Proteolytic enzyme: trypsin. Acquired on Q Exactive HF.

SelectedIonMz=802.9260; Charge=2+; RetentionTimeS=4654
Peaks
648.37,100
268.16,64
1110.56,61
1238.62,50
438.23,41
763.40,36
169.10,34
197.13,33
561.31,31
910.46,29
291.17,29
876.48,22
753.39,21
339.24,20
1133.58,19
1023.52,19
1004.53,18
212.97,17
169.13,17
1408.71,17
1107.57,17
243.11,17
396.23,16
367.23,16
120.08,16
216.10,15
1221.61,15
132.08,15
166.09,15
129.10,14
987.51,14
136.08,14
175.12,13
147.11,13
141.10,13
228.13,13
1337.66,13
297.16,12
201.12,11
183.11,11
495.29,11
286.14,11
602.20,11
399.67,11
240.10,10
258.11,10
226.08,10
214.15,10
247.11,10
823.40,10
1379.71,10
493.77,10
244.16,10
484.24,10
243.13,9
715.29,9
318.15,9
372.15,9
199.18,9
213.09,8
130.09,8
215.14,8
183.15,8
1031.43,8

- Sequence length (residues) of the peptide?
  14 residues in total.

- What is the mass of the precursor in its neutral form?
  First m/z − 1.00728, then × 2: 1603.837 Da.

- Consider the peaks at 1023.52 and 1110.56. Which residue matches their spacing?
  Spacing 87.04 -> serine (S), residue mass 87.03.

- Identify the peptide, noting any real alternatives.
  VPAVQSLSFDWISR, probability 99%

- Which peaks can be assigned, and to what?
  120.08: immonium F
169.13: a2
175.12: y1
197.13: b2
268.16: b3
339.24: a4
367.23: b4
396.23: int. PAVQ
495.29: b5
561.31: y4
753.39: y13 2+
823.40: y6
1023.52: y8
1110.56: y9
1238.62: y10
1408.71: y12
Probable second peptide in the scan: NQEDDLTETNLEQIDPIFGSK (3+), giving y1 147.11, b2 243.11, y3 291.17, b3 372.15, y4 438.23, b5 602.20, y6 648.37, b6 715.29, y7 763.40, y8 876.48, y9 1004.53, y10 1133.58